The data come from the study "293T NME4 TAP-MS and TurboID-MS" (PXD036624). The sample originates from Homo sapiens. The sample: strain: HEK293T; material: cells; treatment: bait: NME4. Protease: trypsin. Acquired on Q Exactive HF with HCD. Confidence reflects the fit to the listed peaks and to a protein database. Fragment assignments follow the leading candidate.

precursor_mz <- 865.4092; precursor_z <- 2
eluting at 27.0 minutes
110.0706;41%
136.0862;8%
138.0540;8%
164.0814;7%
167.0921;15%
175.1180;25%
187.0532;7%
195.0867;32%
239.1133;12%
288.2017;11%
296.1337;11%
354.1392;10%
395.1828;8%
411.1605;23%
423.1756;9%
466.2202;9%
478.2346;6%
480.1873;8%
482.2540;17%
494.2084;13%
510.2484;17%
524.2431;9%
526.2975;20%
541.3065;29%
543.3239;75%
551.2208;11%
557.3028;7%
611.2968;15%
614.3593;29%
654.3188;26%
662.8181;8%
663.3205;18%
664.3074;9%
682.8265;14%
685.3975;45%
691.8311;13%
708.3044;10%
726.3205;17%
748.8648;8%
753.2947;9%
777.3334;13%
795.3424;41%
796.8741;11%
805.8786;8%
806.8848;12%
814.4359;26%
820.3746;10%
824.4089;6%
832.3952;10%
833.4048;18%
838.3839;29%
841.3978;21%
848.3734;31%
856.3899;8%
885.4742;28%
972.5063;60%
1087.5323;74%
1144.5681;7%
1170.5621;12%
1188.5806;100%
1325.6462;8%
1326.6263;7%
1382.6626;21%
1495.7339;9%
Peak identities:
| m/z | ion |
|---|---|
| 175.1180 | y1 +R |
| 288.2017 | y2 +I |
| 543.3239 | y5 +PGT |
| 614.3593 | y6 +A |
| 685.3975 | y7 +A |
| 814.4359 | y8 +E |
| 885.4742 | y9 +A |
| 972.5063 | y10 +S |
| 1087.5323 | y11 +D |
| 1188.5806 | y12 +T |
| 1325.6462 | y13 +H |
| 663.3205 | y13²⁺ |
| 1382.6626 | y14 +G |
| 691.8311 | y14²⁺ |
| 1495.7339 | y15 +I |
| 423.1756 | b8²⁺ |
| 526.2975 | y5-NH3 |
| 1170.5621 | y12-H2O |
| 654.3188 | y13-H2O²⁺ |
| 682.8265 | y14-H2O²⁺ |
| 167.0921 | int. GH-CO |
| 195.0867 | int. GH |
| 239.1133 | int. HT |
| 296.1337 | int. GHT |
| 354.1392 | int. HTD |
| 411.1605 | int. GHTD |
| 110.0706 | immonium H |
Candidates, best first: {"AM[Dioxidation]IGHTDSAEAAPGTIR": 0.85}
Molecular formula: C70H116N22O27S
Matched intensity: 62%
Bond coverage: 13 of 16
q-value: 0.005
Protein: Nucleoside diphosphate kinase, mitochondrial (NME4, O00746)
Residues: 122-138
Protein's organism: Homo sapiens
Neutral mass: 1728.804 Da
Residues the ladder does not order: A1-M2, P13-T15